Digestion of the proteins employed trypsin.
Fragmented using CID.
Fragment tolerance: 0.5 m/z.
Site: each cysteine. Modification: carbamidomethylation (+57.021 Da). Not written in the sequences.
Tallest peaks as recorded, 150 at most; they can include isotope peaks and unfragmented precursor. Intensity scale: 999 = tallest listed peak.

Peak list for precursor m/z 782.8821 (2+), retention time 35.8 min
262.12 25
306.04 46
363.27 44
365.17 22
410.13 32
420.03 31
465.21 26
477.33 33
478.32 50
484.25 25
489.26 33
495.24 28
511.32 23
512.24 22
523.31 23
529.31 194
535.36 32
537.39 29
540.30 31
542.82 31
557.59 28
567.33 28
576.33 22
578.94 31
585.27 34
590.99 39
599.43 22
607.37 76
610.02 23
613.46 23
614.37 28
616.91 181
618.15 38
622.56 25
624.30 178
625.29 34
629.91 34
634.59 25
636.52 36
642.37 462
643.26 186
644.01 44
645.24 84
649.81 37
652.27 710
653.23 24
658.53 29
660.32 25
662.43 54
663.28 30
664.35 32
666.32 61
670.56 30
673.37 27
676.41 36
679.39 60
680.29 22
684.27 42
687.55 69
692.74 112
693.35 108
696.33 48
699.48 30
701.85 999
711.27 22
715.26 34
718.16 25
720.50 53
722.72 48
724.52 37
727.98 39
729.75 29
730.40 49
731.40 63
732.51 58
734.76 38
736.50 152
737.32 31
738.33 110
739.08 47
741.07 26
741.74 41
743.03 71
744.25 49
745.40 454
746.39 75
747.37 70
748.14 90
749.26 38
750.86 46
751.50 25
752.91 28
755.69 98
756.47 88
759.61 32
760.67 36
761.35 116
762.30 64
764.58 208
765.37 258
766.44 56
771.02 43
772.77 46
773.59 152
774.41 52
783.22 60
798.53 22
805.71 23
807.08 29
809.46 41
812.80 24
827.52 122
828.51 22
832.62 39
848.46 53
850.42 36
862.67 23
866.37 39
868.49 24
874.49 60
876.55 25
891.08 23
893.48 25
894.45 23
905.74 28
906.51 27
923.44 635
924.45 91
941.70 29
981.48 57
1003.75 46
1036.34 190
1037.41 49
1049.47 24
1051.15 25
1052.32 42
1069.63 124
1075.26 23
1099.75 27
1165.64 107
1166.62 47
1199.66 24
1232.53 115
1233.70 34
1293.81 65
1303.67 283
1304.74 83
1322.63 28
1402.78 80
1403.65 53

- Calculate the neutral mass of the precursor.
  M = (m/z − 1.00728) × 2 = 1563.750 Da.

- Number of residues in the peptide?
  Its length is 15 residues.

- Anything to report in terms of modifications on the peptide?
  None to report.

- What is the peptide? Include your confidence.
  GTIQELGQNQYAVSG (99%)

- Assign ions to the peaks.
  923.44	y9
642.37	b6
1303.67	b12
529.31	b5
643.26	b6 isotope
624.30	y6
1069.63	b10
827.52	b8
1232.53	b11
738.33	y7
1165.64	y11
1304.74	b12 isotope
1402.78	b13
1403.65	b13 isotope
848.46	y8-H2O
1166.62	y11 isotope
809.46	b8-H2O
866.37	y8
1233.70	b11 isotope
699.48	b7
614.37	a6
262.12	y3
511.32	b5-H2O
828.51	b8 isotope

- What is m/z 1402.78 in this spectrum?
  Assignment for m/z 1402.78: b13, i.e. the first 13 residues (GTIQELGQNQYAV), charge 1+.

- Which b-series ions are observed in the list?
  b5, b6, b7, b8, b10, b11, b12 and b13.

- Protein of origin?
  DNA topoisomerase 2-beta (TOP2B, Q02880), residues 918 to 932.

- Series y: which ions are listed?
  y3, y6, y7, y8, y9 and y11.